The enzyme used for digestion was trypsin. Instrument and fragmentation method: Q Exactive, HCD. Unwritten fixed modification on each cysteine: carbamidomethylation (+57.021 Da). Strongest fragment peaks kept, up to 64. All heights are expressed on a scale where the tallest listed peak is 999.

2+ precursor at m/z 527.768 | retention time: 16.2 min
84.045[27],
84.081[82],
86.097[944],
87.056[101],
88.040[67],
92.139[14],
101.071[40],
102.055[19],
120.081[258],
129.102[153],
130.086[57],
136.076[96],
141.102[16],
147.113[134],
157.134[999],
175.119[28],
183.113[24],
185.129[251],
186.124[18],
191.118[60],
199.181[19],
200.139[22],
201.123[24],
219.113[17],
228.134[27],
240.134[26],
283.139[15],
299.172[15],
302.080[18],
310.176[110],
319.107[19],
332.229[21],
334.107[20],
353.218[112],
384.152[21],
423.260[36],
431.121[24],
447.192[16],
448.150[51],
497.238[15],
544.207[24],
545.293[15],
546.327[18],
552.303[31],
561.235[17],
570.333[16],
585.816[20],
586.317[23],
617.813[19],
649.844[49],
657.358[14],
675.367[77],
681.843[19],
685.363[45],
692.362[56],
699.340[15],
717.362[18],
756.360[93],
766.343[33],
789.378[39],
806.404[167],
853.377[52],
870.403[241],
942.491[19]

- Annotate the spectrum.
  147.113 → y1 +K
310.176 → y2 +Y
423.260 → y3 +I
552.303 → y4 +Q(deam)
699.340 → y5 +M(ox)
756.360 → y6 +G
870.403 → y7 +N
185.129 → b2 +AL
299.172 → b3 +N
129.102 → y1-H2O
130.086 → y1-NH3
692.362 → y6-CH4SO
806.404 → y7-CH4SO
853.377 → y7-NH3
157.134 → a2
200.139 → internal-LN-CO
228.134 → internal-LN
319.107 → internal-NGM(ox)
334.107 → internal-GM(ox)Q(deam)
447.192 → internal-GM(ox)Q(deam)I
448.150 → internal-NGM(ox)Q(deam)
84.081 → immonium K-NH3
86.097 → immonium L/I
87.056 → immonium N
136.076 → immonium Y

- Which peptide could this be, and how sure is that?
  {"ALNGM(ox)Q(deam)IYK": "99%"}